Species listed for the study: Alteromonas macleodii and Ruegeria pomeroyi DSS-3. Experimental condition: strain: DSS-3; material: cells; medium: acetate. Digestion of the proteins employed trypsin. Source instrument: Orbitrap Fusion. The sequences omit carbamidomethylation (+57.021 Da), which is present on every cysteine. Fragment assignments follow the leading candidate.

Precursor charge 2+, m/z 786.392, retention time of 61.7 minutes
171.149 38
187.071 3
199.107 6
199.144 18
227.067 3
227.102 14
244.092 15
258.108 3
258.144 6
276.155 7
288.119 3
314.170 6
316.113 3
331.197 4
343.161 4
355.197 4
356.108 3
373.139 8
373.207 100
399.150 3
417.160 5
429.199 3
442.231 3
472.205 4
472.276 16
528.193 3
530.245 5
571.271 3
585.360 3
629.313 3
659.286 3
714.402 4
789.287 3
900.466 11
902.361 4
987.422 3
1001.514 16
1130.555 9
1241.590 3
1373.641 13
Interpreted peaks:
y3 373.207
a2 171.149
b2 199.144
y4 472.276
y9 1001.514
internal-DQ 244.092
internal-PE 227.102
y12 1373.641
y8 900.466
y10 1130.555
y2 276.155
internal-PE-CO 199.107
b3 314.170
y2-H2O 258.144
internal-ETGE 417.160
y3-H2O 355.197
internal-VDQE 472.205
internal-VDQ 343.161
y6 714.402
internal-GEE 316.113
b5 571.271
y11-NH3 1241.590
b9 987.422
internal-QE 258.108
y5 585.360
internal-GE 187.071
b4 442.231
internal-GEEI 429.199
internal-ETG 288.119
Peptide matches:
1. VVDQETGEEIVPEK (confidence 0.99)
Matched intensity: 88%
Bonds covered: 10 of 13
Protein: Polyribonucleotide nucleotidyltransferase (pnp, Q5LN23)
Species: Ruegeria pomeroyi
Measured neutral mass: 1570.769 Da
Order taken from the database: G7-E8, E13-K14